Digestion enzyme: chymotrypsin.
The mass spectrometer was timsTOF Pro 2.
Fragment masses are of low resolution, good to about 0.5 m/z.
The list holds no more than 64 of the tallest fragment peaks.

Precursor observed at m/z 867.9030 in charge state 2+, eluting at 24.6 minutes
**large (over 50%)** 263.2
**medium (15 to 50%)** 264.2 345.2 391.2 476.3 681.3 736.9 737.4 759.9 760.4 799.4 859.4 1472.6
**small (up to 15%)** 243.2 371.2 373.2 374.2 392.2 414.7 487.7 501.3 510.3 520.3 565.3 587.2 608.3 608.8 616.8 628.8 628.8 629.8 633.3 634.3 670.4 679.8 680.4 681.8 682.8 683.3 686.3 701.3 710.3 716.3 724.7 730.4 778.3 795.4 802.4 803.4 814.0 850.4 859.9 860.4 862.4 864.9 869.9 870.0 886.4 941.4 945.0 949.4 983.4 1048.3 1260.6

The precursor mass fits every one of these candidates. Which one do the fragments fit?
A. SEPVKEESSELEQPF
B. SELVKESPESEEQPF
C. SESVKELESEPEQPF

Option A: SEPVKEESSELEQPF. b and y ions matched in the spectrum: 12 for A, 10 for B and 9 for C.

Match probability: 0.99
Peak labels:
263.2,y2
373.2,y3-H2O
374.2,y3-NH3
391.2,y3
392.2,y3+i
520.3,y4
608.3,b11²⁺
633.3,y5
634.3,y5+i
670.4,b6
736.9,b13²⁺
759.9,y13²⁺
799.4,b7
886.4,b8
1048.3,y9-NH3
1472.6,b13